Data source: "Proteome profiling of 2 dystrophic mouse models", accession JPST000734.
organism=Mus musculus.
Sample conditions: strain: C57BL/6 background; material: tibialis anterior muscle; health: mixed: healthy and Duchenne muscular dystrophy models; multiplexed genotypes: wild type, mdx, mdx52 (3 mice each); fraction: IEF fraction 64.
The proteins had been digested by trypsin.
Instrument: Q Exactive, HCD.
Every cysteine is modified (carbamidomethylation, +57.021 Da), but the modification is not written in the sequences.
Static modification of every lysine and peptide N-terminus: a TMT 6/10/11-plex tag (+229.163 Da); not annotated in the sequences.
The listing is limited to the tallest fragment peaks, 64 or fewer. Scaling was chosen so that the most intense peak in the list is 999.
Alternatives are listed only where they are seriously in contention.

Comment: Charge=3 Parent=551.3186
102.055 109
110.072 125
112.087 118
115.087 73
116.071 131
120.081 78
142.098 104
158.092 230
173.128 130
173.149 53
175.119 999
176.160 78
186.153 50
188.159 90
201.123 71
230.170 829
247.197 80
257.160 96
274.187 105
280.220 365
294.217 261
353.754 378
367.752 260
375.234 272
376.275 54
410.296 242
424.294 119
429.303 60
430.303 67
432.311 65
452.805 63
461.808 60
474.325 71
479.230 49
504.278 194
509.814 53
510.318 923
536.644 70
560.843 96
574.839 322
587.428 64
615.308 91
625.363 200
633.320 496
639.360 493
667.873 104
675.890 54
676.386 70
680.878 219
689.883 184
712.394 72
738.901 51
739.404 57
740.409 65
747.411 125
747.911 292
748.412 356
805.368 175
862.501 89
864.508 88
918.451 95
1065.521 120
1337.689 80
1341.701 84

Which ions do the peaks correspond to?
y1 175.119
y2 274.187
y3 375.234
y4 504.278
y5 633.320
b5²⁺ 510.318
b6²⁺ 574.839
b7²⁺ 639.360
b8²⁺ 689.883
y1-NH3 158.092
y2-NH3 257.160
y5-H2O 615.308
b8-H2O²⁺ 680.878
internal IS-CO 173.128
internal IS 201.123
imm(E) 102.055
imm(R-NH3) 112.087
intact tag 230.170

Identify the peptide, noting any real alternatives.
TISKMEETVR, probability 0.95

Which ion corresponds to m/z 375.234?
The identity of the m/z 375.234 peak is y3: the last 3 residues (TVR), charge 1+.

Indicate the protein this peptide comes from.
Cilia- and flagella-associated protein 44 (Cfap44, E9Q5M6), residues 1679 to 1688.